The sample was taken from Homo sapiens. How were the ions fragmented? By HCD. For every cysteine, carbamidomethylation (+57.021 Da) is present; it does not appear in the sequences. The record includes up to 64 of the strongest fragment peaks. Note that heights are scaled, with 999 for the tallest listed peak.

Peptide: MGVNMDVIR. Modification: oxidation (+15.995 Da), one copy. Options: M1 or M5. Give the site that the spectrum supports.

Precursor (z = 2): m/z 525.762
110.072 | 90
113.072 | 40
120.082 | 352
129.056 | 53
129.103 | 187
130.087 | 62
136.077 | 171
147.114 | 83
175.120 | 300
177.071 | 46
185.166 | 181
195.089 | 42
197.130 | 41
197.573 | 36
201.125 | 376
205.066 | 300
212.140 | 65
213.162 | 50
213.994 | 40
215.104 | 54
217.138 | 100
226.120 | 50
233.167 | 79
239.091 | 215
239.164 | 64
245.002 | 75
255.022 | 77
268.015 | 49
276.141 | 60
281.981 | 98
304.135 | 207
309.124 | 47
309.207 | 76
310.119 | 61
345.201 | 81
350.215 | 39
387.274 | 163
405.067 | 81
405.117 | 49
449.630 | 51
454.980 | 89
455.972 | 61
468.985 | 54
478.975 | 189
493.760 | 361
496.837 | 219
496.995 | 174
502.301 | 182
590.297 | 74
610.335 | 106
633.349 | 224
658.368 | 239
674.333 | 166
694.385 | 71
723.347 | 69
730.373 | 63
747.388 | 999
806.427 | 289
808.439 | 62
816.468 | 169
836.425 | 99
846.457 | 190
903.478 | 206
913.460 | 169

There is a fit between b2 at 205.066, y5 at 633.349 and y6 at 747.388 and M1, and none between b2 at 205.066, y5 at 633.349 and y6 at 747.388 and M5. The modification sits at M1, so the peptide is M(+15.99)GVNMDVIR.

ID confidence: confident
Fragment annotation:
  175.120 y1
  177.071 a2
  205.066 b2
  276.141 a3
  304.135 b3
  387.274 y3
  493.760 prec-CH4SO 2+
  502.301 y4
  633.349 y5
  747.388 y6
  846.457 y7
  903.478 y8